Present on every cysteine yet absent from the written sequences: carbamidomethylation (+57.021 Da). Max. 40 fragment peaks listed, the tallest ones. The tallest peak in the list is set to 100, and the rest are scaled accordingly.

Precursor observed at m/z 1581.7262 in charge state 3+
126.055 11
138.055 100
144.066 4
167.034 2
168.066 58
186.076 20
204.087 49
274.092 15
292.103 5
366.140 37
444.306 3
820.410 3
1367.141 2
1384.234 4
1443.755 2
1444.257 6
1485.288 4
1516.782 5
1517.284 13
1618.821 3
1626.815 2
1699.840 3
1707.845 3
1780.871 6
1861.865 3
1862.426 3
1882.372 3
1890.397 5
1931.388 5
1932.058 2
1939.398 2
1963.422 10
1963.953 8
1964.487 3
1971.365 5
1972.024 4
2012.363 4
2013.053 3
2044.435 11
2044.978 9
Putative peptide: not identified

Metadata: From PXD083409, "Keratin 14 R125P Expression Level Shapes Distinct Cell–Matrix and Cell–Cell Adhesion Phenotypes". Species of origin: Homo sapiens. Digestion: trypsin. Acquisition was done on Q Exactive HF.